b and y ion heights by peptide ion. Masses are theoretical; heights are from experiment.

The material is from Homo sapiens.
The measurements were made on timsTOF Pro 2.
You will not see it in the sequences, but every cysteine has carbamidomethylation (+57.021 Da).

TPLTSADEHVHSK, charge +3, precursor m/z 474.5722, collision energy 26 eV
234.1448,57 (y(2))
304.1692,62 (y(5)^2)
312.1918,39 (b(3))
368.6905,64 (y(6)^2)
371.2037,28 (y(3))
413.2395,36 (b(4))
461.7225,50 (y(8)^2)
470.2722,28 (y(4))
476.7222,52 (b(9)^2)
505.2385,41 (y(9)^2)
555.7623,100 (y(10)^2)
594.7858,60 (b(11)^2)
607.3311,31 (y(5))
612.3044,50 (y(11)^2)
660.8307,51 (y(12)^2)
686.3356,28 (b(7))
736.3737,20 (y(6))
815.3781,34 (b(8))
851.4006,43 (y(7))
922.4377,51 (y(8))
1009.4697,11 (y(9))
1110.5175,9 (y(10))

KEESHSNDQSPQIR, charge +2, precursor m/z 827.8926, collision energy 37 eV
288.2030,100 (y(2))
474.2195,94 (b(4))
513.3143,42 (y(4))
600.3464,46 (y(5))
611.2784,69 (b(5))
728.4050,21 (y(6))
843.4319,73 (y(7))
1044.5068,21 (y(9))

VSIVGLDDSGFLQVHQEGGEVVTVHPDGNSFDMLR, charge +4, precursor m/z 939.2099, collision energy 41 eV
300.1918,88 (b(3))
399.2602,35 (b(4))
456.2816,56 (b(5))
569.3657,32 (b(6))
576.2611,68 (y(10)^2)
644.7906,30 (y(11)^2)
684.3926,33 (b(7))
744.8486,92 (y(13)^2)
799.4196,18 (b(8))
843.9171,80 (y(15)^2)
936.9491,56 (y(17)^2)
939.4353,100 (y(8))
941.4707,76 (b(18)^2)
943.4731,36 (b(10))
1034.5027,71 (b(20)^2)
1084.0370,56 (b(21)^2)
1090.5415,58 (b(11))
1151.5150,23 (y(10))

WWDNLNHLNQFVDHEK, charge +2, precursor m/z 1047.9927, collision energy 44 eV
373.1659,21 (b(2))
413.2143,42 (y(3))
488.1928,85 (b(3))
528.2413,100 (y(4))
627.3097,21 (y(5))
715.3198,52 (b(5))
774.3781,52 (y(6))
966.4217,19 (b(7))
1016.4796,79 (y(8))
1129.5636,46 (y(9))

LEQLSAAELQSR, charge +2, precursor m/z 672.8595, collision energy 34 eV
243.1339,47 (b(2))
262.1510,41 (y(2))
371.1925,85 (b(3))
390.2096,49 (y(3))
484.2766,20 (b(4))
503.2936,67 (y(4))
571.3086,22 (b(5))
632.3362,46 (y(5))
642.3457,42 (b(6))
703.3734,76 (y(6))
774.4105,37 (y(7))
842.4254,29 (b(8))
861.4424,100 (y(8))
974.5266,32 (y(9))
1102.5851,17 (y(10))